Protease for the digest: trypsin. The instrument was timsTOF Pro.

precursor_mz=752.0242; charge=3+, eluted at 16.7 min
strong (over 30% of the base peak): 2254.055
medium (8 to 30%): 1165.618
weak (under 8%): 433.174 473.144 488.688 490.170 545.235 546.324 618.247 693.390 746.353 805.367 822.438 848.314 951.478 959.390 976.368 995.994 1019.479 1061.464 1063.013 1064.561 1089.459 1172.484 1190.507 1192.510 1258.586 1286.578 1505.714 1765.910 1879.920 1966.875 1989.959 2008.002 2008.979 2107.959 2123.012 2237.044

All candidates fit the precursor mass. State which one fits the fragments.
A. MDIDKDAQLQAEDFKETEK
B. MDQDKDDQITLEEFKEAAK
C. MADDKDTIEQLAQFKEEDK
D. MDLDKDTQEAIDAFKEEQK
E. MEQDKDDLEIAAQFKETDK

B

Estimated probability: 99%
Annotated peaks:
  546.324 y(5)
  693.390 y(6)
  822.438 y(7)
  951.478 y(8)
  1064.561 y(9)
  1165.618 y(10)
  1879.920 y(16)
  2008.002 y(17)
  2123.012 y(18)
  490.170 b(4)
  618.247 b(5)
  848.314 b(7)
  976.368 b(8)
  488.688 b(8)²⁺
  1089.459 b(9)
  545.235 b(9)²⁺
  1190.507 b(10)
  2107.959 b(18)
  1989.959 y(17)-H2O
  995.994 y(17)-NH3²⁺
  1172.484 b(10)-H2O
  1286.578 b(11)-NH3
  1061.464 a(9)
  746.353 parent-NH3³⁺
  2254.055 parent